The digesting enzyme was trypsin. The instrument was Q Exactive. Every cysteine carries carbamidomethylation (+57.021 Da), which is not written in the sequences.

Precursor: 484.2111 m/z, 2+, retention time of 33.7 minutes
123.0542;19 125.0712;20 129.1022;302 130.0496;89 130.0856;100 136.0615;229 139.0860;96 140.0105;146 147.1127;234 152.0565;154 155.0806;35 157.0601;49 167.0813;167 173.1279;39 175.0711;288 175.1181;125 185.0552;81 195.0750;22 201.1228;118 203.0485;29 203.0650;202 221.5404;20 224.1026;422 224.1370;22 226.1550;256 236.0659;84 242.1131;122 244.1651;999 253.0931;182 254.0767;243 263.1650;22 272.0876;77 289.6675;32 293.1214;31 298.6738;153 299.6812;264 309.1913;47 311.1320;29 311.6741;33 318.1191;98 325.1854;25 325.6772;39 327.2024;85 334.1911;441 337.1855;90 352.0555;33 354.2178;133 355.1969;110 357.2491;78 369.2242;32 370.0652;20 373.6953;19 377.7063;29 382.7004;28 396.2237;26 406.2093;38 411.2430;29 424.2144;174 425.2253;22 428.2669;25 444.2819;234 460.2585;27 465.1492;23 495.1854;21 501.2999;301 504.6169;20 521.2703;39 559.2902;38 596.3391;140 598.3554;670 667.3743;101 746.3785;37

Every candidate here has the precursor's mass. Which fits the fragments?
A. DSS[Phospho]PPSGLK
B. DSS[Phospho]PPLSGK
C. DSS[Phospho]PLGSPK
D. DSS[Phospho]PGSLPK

Answer: D
b and y ion matches: 6 for A, 6 for B, 7 for C and 9 for D.

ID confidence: near certain
Identified fragments: 129.1022 y1-H2O, 130.0856 y1-NH3, 147.1127 y1, 155.0806 internal PG, 173.1279 internal SL-CO, 175.0711 a2, 185.0552 b2-H2O, 201.1228 internal SL, 203.0650 b2, 224.1026 internal PGS-H2O, 226.1550 y2-H2O, 242.1131 internal PGS, 244.1651 y2, 272.0876 b3-H3PO4, 299.6812 y6 2+, 334.1911 y7-H3PO4 2+, 352.0555 b3-H2O, 355.1969 internal PGSL, 357.2491 y3, 370.0652 b3, 377.7063 y8-H3PO4 2+, 444.2819 y4, 501.2999 y5, 598.3554 y6, 667.3743 y7-H3PO4